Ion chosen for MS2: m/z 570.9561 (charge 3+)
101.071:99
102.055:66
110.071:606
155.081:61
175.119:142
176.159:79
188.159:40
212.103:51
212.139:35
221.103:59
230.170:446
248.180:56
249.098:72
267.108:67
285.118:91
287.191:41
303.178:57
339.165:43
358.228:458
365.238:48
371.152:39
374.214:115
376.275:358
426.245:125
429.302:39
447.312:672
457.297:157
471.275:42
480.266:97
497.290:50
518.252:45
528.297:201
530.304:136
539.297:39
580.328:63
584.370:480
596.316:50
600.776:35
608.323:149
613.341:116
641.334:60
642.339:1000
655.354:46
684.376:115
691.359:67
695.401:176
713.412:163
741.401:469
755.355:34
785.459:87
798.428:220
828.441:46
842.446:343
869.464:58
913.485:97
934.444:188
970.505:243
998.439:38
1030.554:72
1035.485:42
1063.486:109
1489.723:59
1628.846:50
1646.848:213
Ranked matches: {"[TMT6plex]-YSQM[Oxidation]QDEHAK[TMT6plex]": "99%"}
Molecular formula: C67[13C]8H117N17[15N]2O24S | Explained intensity: 41% | Bond coverage: 8 of 9 | From protein: Uncharacterized protein (NEMVEDRAFT_v1g242957, A7S599) | Residues: 239-248 | Taxon: Nematostella vectensis | Observed mass: 1709.846 Da
Fragment assignments:
101.071:99 = imm. Q
102.055:66 = imm. E
110.071:606 = imm. H
155.081:61 = ?
175.119:142 = ?
176.159:79 = ?
188.159:40 = ?
212.103:51 = ?
212.139:35 = ?
221.103:59 = ?
230.170:446 = tag ion
248.180:56 = ?
249.098:72 = ?
267.108:67 = ?
285.118:91 = ?
287.191:41 = ?
303.178:57 = ?
339.165:43 = ?
358.228:458 = ?
365.238:48 = a(1)
371.152:39 = ?
374.214:115 = ?
376.275:358 = y(1)
426.245:125 = ?
429.302:39 = y(2)-H2O
447.312:672 = y(2)
457.297:157 = ?
471.275:42 = ?
480.266:97 = b(2)
497.290:50 = ?
518.252:45 = ?
528.297:201 = ?
530.304:136 = ?
539.297:39 = ?
580.328:63 = a(3)
584.370:480 = y(3)
596.316:50 = ?
600.776:35 = ?
608.323:149 = b(3)
613.341:116 = ?
641.334:60 = ?
642.339:1000 = ?
655.354:46 = ?
684.376:115 = ?
691.359:67 = b(4)-CH4SO
695.401:176 = y(4)-H2O
713.412:163 = y(4)
741.401:469 = ?
755.355:34 = b(4)
785.459:87 = ?
798.428:220 = ?
828.441:46 = y(5)
842.446:343 = ?
869.464:58 = ?
913.485:97 = ?
934.444:188 = b(6)-CH4SO
970.505:243 = ?
998.439:38 = b(6)
1030.554:72 = ?
1035.485:42 = ?
1063.486:109 = b(7)-CH4SO
1489.723:59 = ?
1628.846:50 = ?
1646.848:213 = ?

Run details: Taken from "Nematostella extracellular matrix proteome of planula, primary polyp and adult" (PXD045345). Organism: Nematostella vectensis. The sample: material: decellularized mesoglea (extracellular matrix). The proteins had been digested by trypsin. The data come from Q Exactive.